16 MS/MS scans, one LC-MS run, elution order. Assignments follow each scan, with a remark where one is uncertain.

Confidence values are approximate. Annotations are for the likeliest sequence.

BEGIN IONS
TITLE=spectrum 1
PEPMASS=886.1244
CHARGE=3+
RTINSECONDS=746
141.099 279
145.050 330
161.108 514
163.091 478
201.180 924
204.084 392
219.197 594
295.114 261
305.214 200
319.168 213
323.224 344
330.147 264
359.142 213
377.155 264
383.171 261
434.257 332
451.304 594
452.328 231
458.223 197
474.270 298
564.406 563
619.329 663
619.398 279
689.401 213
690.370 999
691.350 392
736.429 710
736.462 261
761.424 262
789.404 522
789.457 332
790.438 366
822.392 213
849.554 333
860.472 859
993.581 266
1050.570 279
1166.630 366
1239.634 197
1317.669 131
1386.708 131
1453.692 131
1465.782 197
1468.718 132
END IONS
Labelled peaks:
564.41,y2
736.46,y4
993.58,y7
434.26,b1
619.33,b3
690.37,b4
860.47,b6
1317.67,b10
1386.71,b11-H2O
305.21,whole tag
Likeliest peptide: [iTRAQ8plex]-EGQAVASQNQSSNGGSLGDLK[iTRAQ8plex] selected as M+1
P(correct): 45%
Could also be: [iTRAQ8plex]-EGQAVASQNQSSN[Deamidated]GGSLGDLK[iTRAQ8plex] [40%]; something unlisted [15%]
The 1 Da shift has two readings: isotope or deamidation.

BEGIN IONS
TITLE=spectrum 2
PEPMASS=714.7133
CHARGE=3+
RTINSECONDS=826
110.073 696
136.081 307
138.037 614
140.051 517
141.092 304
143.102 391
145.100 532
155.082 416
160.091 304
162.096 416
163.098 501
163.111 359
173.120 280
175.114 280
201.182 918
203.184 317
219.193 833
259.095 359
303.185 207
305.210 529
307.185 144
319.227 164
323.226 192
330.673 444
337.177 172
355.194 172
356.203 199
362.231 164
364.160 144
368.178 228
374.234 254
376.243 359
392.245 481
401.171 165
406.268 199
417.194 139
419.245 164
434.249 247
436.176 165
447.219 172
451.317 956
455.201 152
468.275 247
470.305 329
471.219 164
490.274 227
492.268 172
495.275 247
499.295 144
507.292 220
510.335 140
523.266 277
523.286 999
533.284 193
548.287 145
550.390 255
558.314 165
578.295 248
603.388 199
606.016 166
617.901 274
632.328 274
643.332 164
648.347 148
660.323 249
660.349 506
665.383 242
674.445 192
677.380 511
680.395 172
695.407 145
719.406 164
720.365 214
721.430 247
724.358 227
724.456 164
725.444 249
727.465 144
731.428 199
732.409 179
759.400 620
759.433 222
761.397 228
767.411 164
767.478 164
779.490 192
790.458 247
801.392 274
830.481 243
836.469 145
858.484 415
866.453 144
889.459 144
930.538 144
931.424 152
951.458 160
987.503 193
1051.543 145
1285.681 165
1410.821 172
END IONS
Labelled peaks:
451.32,y1
680.40,y3
767.41,y4
392.25,b1
523.29,b2
660.35,b3
330.67,b3^2
759.40,b4
858.48,b5
830.48,a5
110.07,imm(H)
Likeliest peptide: [iTRAQ8plex]-SMHVVPGISYSNDK[iTRAQ8plex]
P(correct): 99%

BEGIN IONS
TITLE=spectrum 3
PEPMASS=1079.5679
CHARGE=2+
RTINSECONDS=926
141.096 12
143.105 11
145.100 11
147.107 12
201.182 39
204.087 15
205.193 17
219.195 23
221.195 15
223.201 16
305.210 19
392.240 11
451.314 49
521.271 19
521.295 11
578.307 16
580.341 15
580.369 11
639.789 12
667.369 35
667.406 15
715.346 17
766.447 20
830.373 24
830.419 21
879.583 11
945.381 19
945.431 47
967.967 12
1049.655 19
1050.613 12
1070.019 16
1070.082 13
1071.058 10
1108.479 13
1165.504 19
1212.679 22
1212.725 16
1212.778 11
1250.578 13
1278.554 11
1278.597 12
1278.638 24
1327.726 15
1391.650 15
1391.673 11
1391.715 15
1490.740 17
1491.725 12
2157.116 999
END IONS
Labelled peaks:
451.31,y1
580.37,y2
667.41,y3
766.45,y4
1049.66,y7
1212.73,y8
1327.73,y9
392.24,b1
521.30,b2
578.31,b3
945.43,b6
1108.48,b7
1165.50,b8
1278.60,b9
639.79,b9^2
1391.67,b10
1490.74,b11
1070.08,precursor-H2O^2
2157.12,precursor
305.21,whole tag
Likeliest peptide: [iTRAQ8plex]-SEGHDDYGLLVSEK[iTRAQ8plex] selected as M+1
P(correct): 99%

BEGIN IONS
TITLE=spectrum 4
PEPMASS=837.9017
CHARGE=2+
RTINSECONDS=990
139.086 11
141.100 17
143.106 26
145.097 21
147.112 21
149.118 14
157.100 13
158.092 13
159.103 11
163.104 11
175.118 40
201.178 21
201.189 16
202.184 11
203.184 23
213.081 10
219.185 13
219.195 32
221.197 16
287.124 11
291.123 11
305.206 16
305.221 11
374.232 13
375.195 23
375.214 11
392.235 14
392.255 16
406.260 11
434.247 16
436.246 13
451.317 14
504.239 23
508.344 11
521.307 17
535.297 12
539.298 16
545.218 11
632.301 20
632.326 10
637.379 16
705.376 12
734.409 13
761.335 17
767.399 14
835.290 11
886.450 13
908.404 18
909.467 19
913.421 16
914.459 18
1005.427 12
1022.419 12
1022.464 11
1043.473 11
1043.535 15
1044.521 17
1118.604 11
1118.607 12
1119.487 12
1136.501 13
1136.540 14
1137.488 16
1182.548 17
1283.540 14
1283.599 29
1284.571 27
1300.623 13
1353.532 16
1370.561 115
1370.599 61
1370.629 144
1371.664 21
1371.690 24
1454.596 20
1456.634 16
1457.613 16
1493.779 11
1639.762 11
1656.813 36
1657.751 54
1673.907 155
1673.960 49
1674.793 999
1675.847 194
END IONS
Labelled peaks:
175.12,y1
375.20,y3
504.24,y4
632.30,y5
761.34,y6
908.40,y7
1022.46,y8
1136.50,y9
1283.54,y10
767.40,b4
914.46,b5
1300.62,b8
1371.66,b9
158.09,y1-NH3
1005.43,y8-NH3
1119.49,y9-NH3
521.31,b2-H2O
1283.60,b8-NH3
1674.79,precursor
Likeliest peptide: [iTRAQ8plex]-SFNNFEQEAER
P(correct): 90%

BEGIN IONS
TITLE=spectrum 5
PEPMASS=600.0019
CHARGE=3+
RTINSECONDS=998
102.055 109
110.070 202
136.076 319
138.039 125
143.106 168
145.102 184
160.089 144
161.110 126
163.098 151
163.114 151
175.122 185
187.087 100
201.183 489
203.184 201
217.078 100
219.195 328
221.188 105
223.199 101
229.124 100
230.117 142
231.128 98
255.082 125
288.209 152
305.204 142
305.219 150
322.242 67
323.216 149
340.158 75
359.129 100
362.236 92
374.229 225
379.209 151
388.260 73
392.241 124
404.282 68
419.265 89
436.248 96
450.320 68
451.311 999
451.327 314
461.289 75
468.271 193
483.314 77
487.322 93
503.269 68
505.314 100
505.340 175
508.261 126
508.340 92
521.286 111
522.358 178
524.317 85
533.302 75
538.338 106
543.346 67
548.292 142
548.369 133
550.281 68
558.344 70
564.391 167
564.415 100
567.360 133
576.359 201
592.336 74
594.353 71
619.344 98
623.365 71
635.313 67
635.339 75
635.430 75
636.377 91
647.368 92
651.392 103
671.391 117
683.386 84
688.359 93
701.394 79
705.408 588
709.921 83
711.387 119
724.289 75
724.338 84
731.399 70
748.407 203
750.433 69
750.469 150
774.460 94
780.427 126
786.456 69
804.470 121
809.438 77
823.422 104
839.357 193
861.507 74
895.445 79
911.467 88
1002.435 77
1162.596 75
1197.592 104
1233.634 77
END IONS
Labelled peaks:
451.31,y1
564.39,y2
635.43,y3
750.47,y4
392.24,b1
576.36,b3
705.41,b4
804.47,b5
1162.60,b8
1233.63,b9
861.51,y5-H2O
487.32,b2-H2O
558.34,b3-H2O
786.46,b5-H2O
548.37,a3
102.06,imm(E)
Likeliest peptide: [iTRAQ8plex]-SIAEVNEDALK[iTRAQ8plex] selected as M+1
P(correct): 80%
Could also be: [iTRAQ8plex]-SIAEVN[Deamidated]EDALK[iTRAQ8plex] [20%]
The 1 Da shift has two readings: isotope or deamidation.

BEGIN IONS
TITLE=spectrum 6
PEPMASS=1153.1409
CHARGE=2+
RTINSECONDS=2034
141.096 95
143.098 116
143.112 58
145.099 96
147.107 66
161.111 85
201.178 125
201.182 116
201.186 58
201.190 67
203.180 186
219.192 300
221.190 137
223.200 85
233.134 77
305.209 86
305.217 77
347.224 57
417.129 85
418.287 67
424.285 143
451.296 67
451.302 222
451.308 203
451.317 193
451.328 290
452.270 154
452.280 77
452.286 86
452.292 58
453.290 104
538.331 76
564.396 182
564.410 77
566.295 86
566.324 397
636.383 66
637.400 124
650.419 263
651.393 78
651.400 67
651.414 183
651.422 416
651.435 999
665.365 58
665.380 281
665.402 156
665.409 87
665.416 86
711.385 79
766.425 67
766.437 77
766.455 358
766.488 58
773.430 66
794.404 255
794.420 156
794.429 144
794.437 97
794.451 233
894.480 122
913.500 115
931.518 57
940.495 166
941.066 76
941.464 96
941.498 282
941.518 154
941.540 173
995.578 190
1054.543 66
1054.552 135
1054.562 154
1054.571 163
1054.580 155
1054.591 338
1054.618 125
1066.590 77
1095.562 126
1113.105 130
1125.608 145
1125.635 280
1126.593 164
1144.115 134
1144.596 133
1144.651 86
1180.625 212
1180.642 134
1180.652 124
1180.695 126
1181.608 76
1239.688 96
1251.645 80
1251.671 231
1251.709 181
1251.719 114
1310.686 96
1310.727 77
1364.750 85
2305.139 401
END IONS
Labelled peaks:
451.32,y1
564.40,y2
651.44,y3
452.28,b1
566.32,b2
665.40,b3
794.44,b4
941.50,b5
1054.59,b6
1125.64,b7
1239.69,b9
1310.69,b10
424.29,a1
538.33,a2
637.40,a3
766.44,a4
1144.12,precursor-NH3^2
Likeliest peptide: [iTRAQ8plex]-FNVEFIAGGATQNSIK[iTRAQ8plex] selected as M+1
P(correct): 90%

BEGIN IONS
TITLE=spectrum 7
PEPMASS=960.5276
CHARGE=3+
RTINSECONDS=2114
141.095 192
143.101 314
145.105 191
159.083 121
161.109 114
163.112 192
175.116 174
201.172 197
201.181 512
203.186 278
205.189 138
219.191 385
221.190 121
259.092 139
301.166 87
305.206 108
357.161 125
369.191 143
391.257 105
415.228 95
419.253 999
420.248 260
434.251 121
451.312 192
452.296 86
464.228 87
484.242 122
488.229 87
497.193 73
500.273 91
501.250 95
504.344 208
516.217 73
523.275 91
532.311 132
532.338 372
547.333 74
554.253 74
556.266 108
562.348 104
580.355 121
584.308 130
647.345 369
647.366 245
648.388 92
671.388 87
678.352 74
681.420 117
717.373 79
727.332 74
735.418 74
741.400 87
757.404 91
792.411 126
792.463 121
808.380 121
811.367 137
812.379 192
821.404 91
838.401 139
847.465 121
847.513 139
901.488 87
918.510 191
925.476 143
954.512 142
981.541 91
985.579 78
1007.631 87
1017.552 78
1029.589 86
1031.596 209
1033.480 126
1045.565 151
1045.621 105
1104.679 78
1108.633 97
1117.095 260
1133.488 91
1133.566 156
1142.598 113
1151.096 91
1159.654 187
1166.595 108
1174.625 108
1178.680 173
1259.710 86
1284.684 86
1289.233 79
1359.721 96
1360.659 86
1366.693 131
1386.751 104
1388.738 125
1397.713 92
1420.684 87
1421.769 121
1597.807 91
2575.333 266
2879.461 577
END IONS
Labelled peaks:
451.31,y1
580.36,y2
1159.65,y7
981.54,y14^2
1117.10,y17^2
1174.63,y18^2
419.25,b1
532.34,b2
647.37,b3
918.51,b6
1031.60,b7
1178.68,b8
562.35,y2-H2O
678.35,y3-NH3
1142.60,y7-NH3
717.37,b4-NH3
901.49,b6-NH3
391.26,a1
504.34,a2
954.51,precursor-H2O^3
Likeliest peptide: [iTRAQ8plex]-NIN[Deamidated]SLALFSNIEVNPRPDEK[iTRAQ8plex]
P(correct): 90%

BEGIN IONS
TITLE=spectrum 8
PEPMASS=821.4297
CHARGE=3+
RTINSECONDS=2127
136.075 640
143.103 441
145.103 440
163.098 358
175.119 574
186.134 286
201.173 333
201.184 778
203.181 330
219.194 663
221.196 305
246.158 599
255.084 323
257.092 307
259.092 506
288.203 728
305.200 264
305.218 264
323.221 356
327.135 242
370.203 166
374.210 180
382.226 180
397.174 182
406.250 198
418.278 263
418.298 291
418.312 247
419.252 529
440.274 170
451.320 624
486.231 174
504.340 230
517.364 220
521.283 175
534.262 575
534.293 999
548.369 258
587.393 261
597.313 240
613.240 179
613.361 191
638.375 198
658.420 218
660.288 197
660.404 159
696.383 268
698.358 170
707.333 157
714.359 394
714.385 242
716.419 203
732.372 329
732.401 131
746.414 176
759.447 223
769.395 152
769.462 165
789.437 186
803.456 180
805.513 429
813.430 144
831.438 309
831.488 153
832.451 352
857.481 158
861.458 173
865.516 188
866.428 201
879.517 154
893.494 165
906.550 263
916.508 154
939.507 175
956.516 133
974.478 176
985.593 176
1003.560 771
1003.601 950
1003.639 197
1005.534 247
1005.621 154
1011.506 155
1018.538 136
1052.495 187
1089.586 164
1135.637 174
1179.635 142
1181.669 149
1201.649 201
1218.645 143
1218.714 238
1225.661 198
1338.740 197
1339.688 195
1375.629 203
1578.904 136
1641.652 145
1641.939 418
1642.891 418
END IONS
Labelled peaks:
175.12,y1
288.20,y2
587.39,y5
658.42,y6
906.55,y8
1003.60,y9
419.25,b1
534.29,b2
732.37,b4
831.44,b5
985.59,y9-H2O
1201.65,y11-NH3
714.39,b4-H2O
813.43,b5-H2O
803.46,a5
Likeliest peptide: [iTRAQ8plex]-NDPTVPNNSNTPTFASVILR selected as M+1
P(correct): 50%
Could also be: [iTRAQ8plex]-NDPTVPNN[Deamidated]SNTPTFASVILR [25%]; [iTRAQ8plex]-NDPTVPN[Deamidated]NSNTPTFASVILR [15%]; [iTRAQ8plex]-NDPTVPNNSN[Deamidated]TPTFASVILR [10%]
The 1 Da shift has two readings: isotope or deamidation.

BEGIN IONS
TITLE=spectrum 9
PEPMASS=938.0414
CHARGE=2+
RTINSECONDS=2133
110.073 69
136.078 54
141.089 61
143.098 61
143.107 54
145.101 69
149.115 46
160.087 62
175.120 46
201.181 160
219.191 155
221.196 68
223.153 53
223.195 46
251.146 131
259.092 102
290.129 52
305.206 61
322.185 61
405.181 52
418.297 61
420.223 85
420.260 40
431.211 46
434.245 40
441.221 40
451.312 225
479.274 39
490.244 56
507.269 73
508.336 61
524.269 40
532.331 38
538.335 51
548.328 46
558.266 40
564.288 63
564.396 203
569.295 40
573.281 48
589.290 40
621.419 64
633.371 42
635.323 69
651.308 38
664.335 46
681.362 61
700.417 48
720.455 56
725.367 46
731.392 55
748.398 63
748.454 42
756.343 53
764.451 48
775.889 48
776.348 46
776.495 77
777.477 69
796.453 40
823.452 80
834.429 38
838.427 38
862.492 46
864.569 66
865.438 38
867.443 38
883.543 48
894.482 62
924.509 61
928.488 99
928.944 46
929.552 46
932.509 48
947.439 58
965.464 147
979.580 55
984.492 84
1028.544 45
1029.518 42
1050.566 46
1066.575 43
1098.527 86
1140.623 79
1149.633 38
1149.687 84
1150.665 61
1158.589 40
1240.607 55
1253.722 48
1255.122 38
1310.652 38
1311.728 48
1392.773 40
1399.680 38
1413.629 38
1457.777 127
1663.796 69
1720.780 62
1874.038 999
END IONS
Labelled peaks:
451.31,y1
508.34,y2
621.42,y3
883.54,y5
251.15,b2
322.19,b3
564.29,b5
635.32,b6
748.40,b7
731.39,b7-NH3
569.30,b10-H2O^2
223.15,a2
110.07,imm(H)
136.08,imm(Y)
Likeliest peptide: LHAQNAIMLYVLGK[iTRAQ8plex]
P(correct): 90%

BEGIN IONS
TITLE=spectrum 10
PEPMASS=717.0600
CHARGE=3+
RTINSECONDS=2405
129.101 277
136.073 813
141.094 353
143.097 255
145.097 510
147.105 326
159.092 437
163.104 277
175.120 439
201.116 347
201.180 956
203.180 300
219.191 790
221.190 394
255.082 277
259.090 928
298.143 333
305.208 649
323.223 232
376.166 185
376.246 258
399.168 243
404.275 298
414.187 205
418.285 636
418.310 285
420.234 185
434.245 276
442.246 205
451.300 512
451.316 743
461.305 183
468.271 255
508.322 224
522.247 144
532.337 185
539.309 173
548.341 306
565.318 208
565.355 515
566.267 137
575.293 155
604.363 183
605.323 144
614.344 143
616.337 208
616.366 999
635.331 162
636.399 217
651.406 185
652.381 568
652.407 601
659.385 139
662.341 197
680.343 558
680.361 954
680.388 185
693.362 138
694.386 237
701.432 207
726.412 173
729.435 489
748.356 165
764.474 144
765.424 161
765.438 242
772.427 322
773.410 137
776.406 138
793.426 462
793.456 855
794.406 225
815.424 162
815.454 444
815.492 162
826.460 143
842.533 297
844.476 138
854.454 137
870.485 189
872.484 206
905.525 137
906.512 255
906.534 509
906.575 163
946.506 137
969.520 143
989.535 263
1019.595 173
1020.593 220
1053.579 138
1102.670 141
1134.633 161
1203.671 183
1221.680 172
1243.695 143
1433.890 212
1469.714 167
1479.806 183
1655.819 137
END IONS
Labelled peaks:
451.32,y1
565.36,y2
652.38,y3
815.45,y4
1243.70,y8
680.36,b3
793.46,b4
906.53,b5
1019.60,b6
1134.63,b7
1221.68,b8
548.34,y2-NH3
726.41,y10-H2O^2
662.34,b3-H2O
1203.67,b8-H2O
1479.81,b10-H2O
1020.59,b6 isotope
Likeliest peptide: [iTRAQ8plex]-LM[Oxidation]DILIN[Deamidated]SLYSNK[iTRAQ8plex]
P(correct): 95%

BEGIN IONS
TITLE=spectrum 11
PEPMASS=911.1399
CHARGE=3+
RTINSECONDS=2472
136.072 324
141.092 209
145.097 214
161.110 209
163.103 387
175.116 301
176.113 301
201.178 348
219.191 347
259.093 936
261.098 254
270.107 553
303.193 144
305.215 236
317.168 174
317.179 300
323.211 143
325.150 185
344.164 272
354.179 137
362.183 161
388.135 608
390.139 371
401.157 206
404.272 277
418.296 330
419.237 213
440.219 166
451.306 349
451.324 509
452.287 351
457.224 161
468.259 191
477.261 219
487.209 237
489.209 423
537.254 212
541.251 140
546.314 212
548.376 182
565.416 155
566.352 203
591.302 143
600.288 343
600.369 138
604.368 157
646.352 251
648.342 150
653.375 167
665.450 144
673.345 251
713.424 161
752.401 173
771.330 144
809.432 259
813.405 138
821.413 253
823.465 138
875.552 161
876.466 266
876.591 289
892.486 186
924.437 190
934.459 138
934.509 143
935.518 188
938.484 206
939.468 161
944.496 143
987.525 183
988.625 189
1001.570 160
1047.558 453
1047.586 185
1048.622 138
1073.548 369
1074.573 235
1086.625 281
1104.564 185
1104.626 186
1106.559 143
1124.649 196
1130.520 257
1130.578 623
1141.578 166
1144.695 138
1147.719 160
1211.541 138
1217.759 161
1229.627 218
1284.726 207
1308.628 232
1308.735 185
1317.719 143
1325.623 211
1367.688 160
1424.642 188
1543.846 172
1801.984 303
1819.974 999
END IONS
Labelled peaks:
175.12,y1
646.35,y6
1073.55,y10
1130.58,y11
813.41,y16^2
418.30,b1
604.37,b3
821.41,b5
934.51,b6
1047.59,b7
305.22,whole tag
935.52,b6 isotope
Likeliest peptide: [iTRAQ8plex]-IGEGC[Carbamidomethyl]LIGPDVAIGPGC[Carbamidomethyl]IVESGVR selected as M+2
P(correct): 80%
Could also be: something unlisted [20%]

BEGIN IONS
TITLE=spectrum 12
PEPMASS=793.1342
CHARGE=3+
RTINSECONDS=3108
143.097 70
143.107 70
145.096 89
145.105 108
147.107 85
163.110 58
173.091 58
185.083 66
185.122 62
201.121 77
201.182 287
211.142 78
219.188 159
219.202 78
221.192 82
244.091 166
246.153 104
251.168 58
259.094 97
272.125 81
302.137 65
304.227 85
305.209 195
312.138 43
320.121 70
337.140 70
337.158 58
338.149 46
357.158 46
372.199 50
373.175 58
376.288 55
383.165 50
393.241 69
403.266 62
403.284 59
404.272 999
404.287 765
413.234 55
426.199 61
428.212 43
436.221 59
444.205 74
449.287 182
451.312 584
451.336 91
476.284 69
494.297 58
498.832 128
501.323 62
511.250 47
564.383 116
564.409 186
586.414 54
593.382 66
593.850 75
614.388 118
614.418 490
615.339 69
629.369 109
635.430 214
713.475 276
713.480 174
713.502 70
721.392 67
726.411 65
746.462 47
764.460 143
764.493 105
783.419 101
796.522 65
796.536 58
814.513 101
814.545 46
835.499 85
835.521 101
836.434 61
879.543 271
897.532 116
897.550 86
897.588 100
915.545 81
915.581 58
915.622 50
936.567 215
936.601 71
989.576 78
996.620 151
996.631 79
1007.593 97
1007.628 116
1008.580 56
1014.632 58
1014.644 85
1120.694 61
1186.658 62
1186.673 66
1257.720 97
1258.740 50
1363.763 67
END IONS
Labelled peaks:
451.31,y1
564.41,y2
635.43,y3
764.49,y4
835.52,y5
936.57,y6
1007.59,y7
1120.69,y8
1363.76,y11
404.29,b1
614.42,b3
713.48,b4
814.55,b5
915.58,b6
1014.64,b7
1257.72,b10
746.46,y4-H2O
989.58,y7-H2O
796.52,b5-H2O
897.59,b6-H2O
996.63,b7-H2O
376.29,a1
586.41,a3
244.09,internal N[Deamidated]GA
272.13,internal VN[Deamidated]G
373.18,internal TVN[Deamidated]G
Likeliest peptide: [iTRAQ8plex]-VPIVTTVN[Deamidated]GAIATAEAIK[iTRAQ8plex]
P(correct): 90%

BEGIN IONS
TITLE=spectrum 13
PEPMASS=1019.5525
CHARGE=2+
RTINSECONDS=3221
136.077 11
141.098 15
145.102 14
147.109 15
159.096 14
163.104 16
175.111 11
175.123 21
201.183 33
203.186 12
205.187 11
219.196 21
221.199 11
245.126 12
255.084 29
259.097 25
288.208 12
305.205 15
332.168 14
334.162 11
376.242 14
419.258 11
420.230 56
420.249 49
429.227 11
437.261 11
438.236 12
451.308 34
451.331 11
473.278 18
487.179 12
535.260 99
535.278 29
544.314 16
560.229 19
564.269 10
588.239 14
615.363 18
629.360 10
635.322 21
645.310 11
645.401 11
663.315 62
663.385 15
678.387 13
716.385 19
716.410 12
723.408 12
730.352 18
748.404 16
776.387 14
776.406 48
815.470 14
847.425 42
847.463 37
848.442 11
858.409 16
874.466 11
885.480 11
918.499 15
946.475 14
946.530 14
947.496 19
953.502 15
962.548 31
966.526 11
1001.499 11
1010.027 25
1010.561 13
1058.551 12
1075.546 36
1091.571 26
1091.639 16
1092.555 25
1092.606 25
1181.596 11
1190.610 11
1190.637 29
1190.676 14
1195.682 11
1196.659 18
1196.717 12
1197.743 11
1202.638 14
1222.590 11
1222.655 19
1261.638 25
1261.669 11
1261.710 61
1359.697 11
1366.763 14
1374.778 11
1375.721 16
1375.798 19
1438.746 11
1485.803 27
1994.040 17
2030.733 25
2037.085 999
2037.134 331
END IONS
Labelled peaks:
288.21,y2
473.28,y4
544.31,y5
615.36,y6
716.41,y7
815.47,y8
962.55,y9
1091.57,y10
1190.64,y11
1261.71,y12
1374.78,y13
535.26,b2
663.32,b3
776.41,b4
946.53,b6
1075.55,b7
1485.80,y14-NH3
645.31,b3-H2O
1058.55,b7-NH3
635.32,a3
1010.03,precursor-H2O^2
2037.09,precursor
Likeliest peptide: [iTRAQ8plex]-DDQLAVEFVTAAANIR selected as M+1
P(correct): 99%

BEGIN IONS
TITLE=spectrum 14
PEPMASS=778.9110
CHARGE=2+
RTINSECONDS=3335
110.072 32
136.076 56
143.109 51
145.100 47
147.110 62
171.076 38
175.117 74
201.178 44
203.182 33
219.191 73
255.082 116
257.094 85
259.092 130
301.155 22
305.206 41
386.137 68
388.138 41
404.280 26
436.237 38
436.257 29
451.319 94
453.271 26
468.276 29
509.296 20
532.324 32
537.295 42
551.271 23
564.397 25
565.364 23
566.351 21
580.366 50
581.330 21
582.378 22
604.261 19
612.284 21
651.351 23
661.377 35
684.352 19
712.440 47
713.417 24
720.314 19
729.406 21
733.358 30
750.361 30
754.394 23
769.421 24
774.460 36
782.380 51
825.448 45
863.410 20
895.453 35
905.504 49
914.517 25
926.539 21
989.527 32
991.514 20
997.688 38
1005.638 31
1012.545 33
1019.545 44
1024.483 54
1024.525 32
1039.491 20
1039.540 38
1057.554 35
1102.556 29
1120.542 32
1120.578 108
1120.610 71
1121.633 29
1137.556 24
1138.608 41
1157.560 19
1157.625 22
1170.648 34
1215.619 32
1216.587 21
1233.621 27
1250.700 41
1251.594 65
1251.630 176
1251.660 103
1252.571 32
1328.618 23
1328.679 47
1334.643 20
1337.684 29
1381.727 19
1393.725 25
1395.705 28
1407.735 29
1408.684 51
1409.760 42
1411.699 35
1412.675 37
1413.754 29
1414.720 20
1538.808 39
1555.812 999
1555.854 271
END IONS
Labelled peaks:
175.12,y1
532.32,y4
661.38,y5
774.46,y6
905.50,y7
1019.55,y8
1120.58,y9
436.26,b1
537.30,b2
651.35,b3
782.38,b4
895.45,b5
1024.53,b6
1250.70,b8
1381.73,b9
1102.56,y9-H2O
509.30,a2
754.39,a4
769.42,precursor-H2O^2
Likeliest peptide: [iTRAQ8plex]-MTNMLEILMR selected as M+1
P(correct): 90%

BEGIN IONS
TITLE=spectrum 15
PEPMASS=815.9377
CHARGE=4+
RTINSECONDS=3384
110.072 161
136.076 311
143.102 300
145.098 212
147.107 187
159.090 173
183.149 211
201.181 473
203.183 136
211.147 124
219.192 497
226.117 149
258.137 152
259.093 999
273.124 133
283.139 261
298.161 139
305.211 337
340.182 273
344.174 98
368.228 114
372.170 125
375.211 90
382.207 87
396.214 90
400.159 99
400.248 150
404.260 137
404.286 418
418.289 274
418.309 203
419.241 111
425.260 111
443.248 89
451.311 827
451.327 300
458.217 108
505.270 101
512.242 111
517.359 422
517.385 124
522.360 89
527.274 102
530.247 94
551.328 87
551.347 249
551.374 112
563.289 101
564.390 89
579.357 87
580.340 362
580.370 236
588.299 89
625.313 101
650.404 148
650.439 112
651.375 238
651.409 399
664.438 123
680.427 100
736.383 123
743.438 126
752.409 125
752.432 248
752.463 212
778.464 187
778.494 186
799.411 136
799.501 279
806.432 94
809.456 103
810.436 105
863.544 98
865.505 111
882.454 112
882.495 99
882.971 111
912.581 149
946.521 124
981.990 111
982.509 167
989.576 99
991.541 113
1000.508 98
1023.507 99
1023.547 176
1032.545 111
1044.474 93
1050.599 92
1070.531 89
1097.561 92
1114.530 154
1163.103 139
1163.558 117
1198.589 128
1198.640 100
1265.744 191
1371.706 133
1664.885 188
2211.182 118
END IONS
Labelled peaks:
451.31,y1
580.37,y2
651.41,y3
752.43,y4
1050.60,y7
404.29,b1
551.35,b2
778.46,b4
989.58,b6
1265.74,b8
1664.89,b11
882.50,b12^2
946.52,b13^2
1032.55,b15^2
2211.18,b16
1163.10,b17^2
1198.64,b18^2
1023.55,b15-H2O^2
1097.56,b16-NH3^2
625.31,internal PNYLH
110.07,imm(H)
136.08,imm(Y)
Likeliest peptide: [iTRAQ8plex]-VFVQPNYLHN[Deamidated]FVQATFNALTAEK[iTRAQ8plex]
P(correct): 90%

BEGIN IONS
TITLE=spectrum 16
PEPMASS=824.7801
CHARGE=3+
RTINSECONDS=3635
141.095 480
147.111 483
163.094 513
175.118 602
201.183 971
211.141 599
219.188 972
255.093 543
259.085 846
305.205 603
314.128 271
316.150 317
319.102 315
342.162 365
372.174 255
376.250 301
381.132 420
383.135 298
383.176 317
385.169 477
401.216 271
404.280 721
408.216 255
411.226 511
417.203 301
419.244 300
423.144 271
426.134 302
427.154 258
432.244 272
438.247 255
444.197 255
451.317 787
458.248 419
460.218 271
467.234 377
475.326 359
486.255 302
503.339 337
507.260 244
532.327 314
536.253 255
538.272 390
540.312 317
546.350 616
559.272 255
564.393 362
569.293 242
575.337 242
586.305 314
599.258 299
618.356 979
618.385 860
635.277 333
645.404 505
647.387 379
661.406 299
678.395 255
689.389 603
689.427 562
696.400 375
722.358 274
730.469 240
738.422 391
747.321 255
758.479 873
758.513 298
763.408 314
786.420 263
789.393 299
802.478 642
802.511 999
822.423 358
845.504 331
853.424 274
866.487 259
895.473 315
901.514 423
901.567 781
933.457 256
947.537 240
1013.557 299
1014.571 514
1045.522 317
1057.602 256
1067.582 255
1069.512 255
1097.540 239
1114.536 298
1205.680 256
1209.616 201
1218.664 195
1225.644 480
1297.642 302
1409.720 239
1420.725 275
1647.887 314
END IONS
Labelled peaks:
175.12,y1
738.42,y6
866.49,y7
1013.56,y8
404.28,b1
618.39,b3
689.43,b4
802.51,b5
901.57,b6
1225.64,y10-CH4SO
Likeliest peptide: [iTRAQ8plex]-VVDALVPLAEM[Oxidation]FQYVSTLR selected as M+1
P(correct): 90%

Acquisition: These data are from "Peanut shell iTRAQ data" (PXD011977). This sample is of Arachis hypogaea origin. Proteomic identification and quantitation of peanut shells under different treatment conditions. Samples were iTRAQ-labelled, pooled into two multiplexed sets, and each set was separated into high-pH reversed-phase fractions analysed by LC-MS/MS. Recorded for this sample: run type: fraction series; material: shell; extract: high-pH reversed-phase peptide fraction; itraq channels: mixed treatment conditions. Proteolysis was carried out with trypsin. The instrument used was TripleTOF 5600.